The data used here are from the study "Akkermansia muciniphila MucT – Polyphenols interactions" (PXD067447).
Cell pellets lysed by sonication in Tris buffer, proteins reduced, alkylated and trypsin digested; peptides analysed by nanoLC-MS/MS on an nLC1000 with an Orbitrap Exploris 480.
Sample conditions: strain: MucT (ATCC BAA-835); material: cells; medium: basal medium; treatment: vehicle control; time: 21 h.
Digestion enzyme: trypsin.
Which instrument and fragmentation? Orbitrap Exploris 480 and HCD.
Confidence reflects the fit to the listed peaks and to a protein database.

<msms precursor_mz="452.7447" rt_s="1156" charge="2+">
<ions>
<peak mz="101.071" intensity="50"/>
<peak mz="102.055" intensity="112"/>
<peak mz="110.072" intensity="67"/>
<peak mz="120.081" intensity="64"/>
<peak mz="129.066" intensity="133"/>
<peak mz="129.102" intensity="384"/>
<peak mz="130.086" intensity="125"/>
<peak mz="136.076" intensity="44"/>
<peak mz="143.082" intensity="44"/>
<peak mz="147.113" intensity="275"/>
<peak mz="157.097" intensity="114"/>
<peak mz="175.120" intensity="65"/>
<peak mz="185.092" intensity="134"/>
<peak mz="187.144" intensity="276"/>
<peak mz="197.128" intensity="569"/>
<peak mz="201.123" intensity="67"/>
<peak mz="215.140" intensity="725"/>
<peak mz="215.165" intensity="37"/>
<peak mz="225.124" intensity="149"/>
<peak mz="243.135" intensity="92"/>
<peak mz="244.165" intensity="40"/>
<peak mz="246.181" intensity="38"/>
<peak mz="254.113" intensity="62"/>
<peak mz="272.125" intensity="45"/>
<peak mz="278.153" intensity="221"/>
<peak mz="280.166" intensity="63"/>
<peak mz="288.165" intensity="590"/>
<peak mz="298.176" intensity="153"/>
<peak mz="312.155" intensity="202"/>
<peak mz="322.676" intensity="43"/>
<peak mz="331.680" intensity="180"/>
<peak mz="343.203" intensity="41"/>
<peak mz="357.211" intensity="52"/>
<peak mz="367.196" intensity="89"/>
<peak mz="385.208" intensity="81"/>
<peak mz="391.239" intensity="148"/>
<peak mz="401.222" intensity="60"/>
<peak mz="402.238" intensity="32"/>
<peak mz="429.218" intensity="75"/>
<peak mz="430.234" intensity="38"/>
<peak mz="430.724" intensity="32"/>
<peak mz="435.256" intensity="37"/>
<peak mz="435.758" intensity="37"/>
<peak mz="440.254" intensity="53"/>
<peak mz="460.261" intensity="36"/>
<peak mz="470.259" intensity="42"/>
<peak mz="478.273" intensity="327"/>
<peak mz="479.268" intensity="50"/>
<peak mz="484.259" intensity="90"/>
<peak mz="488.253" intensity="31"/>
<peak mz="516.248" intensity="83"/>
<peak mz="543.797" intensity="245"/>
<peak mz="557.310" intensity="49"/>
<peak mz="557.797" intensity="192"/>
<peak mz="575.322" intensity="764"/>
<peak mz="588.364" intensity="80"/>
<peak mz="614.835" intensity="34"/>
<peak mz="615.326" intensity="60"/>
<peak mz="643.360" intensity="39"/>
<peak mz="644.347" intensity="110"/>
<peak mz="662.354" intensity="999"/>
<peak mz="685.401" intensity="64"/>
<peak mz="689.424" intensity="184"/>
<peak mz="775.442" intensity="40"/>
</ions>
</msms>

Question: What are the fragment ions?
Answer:
* 147.113 = y1+
* 278.153 = y2+
* 391.239 = y3+
* 478.273 = y4+
* 575.322 = y5+
* 288.165 = y5++
* 662.354 = y6+
* 331.680 = y6++
* 775.442 = y7+
* 243.135 = b2+
* 129.102 = y1-H2O+
* 130.086 = y1-NH3+
* 460.261 = y4-H2O+
* 557.310 = y5-H2O+
* 644.347 = y6-H2O+
* 322.676 = y6-H2O++
* 225.124 = b2-H2O+
* 312.155 = b3-H2O+
* 102.055 = a1+
* 215.140 = a2+
* 157.097 = internal SP-CO
* 185.092 = internal SP
* 201.123 = internal IS
* 254.113 = internal SPS-H2O
* 272.125 = internal SPS
* 280.166 = internal ISP-H2O
* 298.176 = internal ISP
* 385.208 = internal ISPS
* 429.218 = internal PSLM

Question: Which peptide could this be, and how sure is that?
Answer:
1) EISPSLMK | confident